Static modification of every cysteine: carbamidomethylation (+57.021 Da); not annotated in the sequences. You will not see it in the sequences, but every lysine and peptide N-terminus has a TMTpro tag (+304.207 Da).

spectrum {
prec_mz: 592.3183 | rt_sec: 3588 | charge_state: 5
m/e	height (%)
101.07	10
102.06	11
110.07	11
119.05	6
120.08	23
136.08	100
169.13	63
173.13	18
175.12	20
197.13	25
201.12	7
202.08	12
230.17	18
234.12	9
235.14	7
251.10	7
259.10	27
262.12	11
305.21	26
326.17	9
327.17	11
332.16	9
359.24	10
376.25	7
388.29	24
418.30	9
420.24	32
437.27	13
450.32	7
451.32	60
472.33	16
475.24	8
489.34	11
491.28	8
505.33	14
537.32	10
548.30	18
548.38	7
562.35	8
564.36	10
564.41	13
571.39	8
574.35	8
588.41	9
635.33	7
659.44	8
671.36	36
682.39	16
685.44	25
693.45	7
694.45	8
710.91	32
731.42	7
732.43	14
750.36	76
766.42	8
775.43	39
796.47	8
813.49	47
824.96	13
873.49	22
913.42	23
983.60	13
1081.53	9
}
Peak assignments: 101.07: Imm-Q, 102.06: Imm-E, 110.07: Imm-H, 136.08: Imm-Y, 175.12: y1, 305.21: whole tag, 420.24: b1, 475.24: y3, 548.30: b2, 635.33: b3, 671.36: y5, 682.39: y8^2+, 710.91: y9^2+, 750.36: b4, 766.42: y10-H2O^2+, 775.43: y10^2+, 824.96: y11^2+, 873.49: y12^2+, 913.42: b5
Peptide: DQSDYVSIPVEGPYKPVHYR - 99%
Molecular formula: C123[13C]14H207N29[15N]4O39; Theoretical neutral mass: 2956.5580 Da; Precursor error: -1.0 ppm; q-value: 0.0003; Taxon: Arabidopsis thaliana; Precursor neutral mass: 2956.555 Da

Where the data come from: The sample analysed here came from Arabidopsis thaliana. Sample conditions: material: seedlings; medium: MS solid medium. The proteins were cleaved with trypsin. How were the spectra acquired? On Q Exactive HF, using HCD.